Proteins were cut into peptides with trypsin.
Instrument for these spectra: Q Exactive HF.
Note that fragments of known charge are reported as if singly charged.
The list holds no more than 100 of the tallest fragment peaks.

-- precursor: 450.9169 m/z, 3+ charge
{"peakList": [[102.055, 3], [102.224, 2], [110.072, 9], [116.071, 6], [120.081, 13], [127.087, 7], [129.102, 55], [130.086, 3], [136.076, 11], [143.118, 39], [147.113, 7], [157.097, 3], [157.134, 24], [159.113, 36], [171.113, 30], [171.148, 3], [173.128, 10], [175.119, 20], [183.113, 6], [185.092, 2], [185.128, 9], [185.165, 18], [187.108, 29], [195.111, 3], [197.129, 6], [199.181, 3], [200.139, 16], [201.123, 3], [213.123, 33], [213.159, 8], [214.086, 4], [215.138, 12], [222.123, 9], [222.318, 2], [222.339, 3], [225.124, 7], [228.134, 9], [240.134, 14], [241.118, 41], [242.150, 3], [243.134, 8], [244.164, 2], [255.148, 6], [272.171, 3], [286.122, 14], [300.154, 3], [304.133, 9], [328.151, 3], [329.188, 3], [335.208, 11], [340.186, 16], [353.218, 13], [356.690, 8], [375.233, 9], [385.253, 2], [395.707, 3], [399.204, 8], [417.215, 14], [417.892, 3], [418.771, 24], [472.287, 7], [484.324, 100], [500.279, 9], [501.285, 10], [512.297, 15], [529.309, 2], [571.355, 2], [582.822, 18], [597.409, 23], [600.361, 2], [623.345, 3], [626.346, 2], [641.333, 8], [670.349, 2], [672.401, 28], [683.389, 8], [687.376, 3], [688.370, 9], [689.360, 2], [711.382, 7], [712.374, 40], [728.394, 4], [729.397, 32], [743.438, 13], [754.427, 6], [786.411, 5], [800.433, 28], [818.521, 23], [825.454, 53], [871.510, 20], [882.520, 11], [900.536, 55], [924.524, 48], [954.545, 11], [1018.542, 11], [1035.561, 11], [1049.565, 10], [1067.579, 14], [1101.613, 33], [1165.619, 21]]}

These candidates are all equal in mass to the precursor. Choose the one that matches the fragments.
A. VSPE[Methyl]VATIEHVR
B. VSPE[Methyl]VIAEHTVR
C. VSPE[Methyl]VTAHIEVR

VSPE[Methyl]VIAEHTVR (B). The matched b and y ions number 8 for A, 12 for B and 7 for C.

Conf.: fairly confident, 90%
Fragment assignments: 175.119 -> y1 +R | 375.233 -> y3 +TV | 512.297 -> y4 +H | 641.333 -> y5 +E | 712.374 -> y6 +A | 356.690 -> y6 2+ | 825.454 -> y7 +I | 924.524 -> y8 +V | 1067.579 -> y9 +E[Methyl] | 582.822 -> y10 2+ +P | 626.346 -> y11 2+ +S | 417.892 -> y11 3+ | 187.108 -> b2 +VS | 1049.565 -> y9-H2O | 159.113 -> a2 | 328.151 -> SPE[Methyl] internal | 340.186 -> PE[Methyl]V internal | 102.055 -> Imm-E | 110.072 -> Imm-H